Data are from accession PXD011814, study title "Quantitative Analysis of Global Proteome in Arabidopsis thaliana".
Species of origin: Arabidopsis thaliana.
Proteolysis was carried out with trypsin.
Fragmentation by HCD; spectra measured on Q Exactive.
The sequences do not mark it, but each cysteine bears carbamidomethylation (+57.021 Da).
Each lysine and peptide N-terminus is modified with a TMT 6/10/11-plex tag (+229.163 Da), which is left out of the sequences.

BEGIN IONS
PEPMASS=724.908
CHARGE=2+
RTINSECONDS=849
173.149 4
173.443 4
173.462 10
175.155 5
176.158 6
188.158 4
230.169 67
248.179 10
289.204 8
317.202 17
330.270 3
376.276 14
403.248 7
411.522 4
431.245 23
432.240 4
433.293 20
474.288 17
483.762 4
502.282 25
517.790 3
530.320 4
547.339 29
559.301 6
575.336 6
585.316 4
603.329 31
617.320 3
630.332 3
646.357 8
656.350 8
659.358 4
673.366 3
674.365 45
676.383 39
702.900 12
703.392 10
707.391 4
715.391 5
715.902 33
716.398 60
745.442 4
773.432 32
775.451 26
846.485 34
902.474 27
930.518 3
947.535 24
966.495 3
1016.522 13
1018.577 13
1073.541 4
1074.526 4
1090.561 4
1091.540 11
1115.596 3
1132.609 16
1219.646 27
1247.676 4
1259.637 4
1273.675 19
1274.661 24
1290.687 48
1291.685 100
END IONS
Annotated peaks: 230.169 cleaved tag | 289.204 a1+ | 317.202 b1+ | 376.276 y1+ | 403.248 a2+ | 431.245 b2+ | 433.293 y2+ | 474.288 a3+ | 502.282 b3+ | 547.339 y3+ | 575.336 a4+ | 585.316 b4-H2O+ | 603.329 b4+ | 656.350 b5-H2O+ | 659.358 y4-NH3+ | 674.365 b5+ | 676.383 y4+ | 715.902 precursor-H2O++ | 716.398 precursor-NH3++ | 745.442 a6+ | 773.432 b6+ | 775.451 y5+ | 846.485 y6+ | 902.474 b7+ | 930.518 y7-NH3+ | 947.535 y7+ | 1016.522 b8+ | 1018.577 y8+ | 1073.541 b9+ | 1115.596 y9-NH3+ | 1132.609 y9+
Peptide call: SNATAVENGK [99%]
Molecular formula: C55[13C]8H107N15[15N]2O21
Explained intensity: 64%
Cleavages seen: 9 of 9
From protein: ACT domain-containing protein ACR11 (ACR11, Q9FZ47)
Residues: 61-70
Taxon: Arabidopsis thaliana
Residues whose order the peaks leave open: none